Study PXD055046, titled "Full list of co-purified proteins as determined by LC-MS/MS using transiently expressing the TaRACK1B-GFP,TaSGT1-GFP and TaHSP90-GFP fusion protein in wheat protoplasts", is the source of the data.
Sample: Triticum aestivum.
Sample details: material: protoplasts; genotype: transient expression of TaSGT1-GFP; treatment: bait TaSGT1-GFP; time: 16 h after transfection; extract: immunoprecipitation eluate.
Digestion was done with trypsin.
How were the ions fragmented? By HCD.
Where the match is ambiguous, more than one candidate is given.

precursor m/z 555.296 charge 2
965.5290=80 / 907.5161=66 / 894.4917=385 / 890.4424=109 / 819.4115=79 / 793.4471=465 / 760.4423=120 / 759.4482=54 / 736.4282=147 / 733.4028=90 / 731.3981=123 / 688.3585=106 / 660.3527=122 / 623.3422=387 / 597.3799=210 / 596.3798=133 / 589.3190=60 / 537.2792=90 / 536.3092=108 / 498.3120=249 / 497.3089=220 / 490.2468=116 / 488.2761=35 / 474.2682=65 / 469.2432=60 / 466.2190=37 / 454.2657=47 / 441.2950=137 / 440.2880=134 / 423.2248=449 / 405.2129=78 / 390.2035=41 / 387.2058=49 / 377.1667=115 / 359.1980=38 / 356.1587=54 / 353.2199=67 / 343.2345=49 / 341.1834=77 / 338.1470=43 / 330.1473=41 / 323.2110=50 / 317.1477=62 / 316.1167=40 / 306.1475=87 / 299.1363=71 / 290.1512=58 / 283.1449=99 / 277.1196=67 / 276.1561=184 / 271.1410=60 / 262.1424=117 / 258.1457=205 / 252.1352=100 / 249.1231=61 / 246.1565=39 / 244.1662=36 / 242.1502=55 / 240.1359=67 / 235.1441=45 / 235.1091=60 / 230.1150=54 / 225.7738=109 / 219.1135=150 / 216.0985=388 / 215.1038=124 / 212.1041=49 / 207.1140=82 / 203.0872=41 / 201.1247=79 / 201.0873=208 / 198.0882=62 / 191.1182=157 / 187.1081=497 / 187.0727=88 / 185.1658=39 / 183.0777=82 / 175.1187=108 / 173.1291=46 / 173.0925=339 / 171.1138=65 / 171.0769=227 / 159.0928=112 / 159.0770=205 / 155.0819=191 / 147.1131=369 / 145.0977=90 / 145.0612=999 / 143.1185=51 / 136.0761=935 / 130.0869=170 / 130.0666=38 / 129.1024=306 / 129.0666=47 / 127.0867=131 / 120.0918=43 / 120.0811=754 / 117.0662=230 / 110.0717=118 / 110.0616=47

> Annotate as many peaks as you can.
y1 (147.11), y2 (276.16), y3 (423.22), y4 (536.31), y5 (623.34), y6 (736.43), y7 (793.45), y8 (894.49), y9 (965.53), b2 (145.06), b3 (216.10), b4 (317.15), y1-H2O (129.10), y1-NH3 (130.09), y2-H2O (258.15), y3-H2O (405.21), y9-H2O++ (474.27), b3-H2O (198.09), b4-H2O (299.14), b5-H2O (356.16), b6-H2O (469.24), a2 (117.07), GAT-H2O internal (212.10), GAT internal (230.12), IFE internal (390.20), imm(F) (120.08)

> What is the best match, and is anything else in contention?
SGATGLSIFEK
Assignment confidence: near certain, 99%
Likely also present: EAFYVGPPVK (2+, m/z 553.80): b2 (201.09), y3 (343.23), y4 (440.29), y5 (497.31), y6 (596.38)